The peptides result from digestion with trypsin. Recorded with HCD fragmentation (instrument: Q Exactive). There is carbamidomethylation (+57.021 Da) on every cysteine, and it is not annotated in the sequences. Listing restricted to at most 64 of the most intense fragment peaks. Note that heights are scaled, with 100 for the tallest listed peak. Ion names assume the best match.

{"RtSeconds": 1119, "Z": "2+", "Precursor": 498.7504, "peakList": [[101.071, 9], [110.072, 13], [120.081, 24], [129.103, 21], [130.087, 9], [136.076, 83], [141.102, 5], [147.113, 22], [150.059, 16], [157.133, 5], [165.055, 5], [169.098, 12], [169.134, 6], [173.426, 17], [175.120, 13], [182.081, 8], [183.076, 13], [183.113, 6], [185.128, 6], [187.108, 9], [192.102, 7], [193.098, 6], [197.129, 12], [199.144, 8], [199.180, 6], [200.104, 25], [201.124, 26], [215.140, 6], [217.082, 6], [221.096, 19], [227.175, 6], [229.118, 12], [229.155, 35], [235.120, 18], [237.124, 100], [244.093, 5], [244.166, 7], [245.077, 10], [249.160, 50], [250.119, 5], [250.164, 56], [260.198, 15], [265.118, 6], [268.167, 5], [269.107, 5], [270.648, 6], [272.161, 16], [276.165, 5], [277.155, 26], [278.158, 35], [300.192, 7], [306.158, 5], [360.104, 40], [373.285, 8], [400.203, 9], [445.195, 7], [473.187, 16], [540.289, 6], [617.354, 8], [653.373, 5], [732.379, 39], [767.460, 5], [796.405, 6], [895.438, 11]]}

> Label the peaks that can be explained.
129.103 = y1-18; 130.087 = y1-17; 136.076 = imm(Y); 147.113 = y1; 237.124 = a2; 260.198 = y2; 265.118 = b2; 360.104 = int. DED; 373.285 = y3; 473.187 = int. DEDL; 617.354 = y5; 732.379 = y6; 895.438 = y7

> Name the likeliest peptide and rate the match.
TYDEDLLK
Estimated confidence: 0.85
Lower-ranked matches: TYEDDLLK (0.15)
More than one sequence is compatible with the scan.

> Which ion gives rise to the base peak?
The ion a2 accounts for m/z 237.124: the first 2 residues (TY), charge 1+, minus CO.

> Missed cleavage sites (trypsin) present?
No missed cleavages.

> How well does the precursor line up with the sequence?
Calc. m/z 498.7478, error +5.1 ppm.

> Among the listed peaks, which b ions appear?
b2.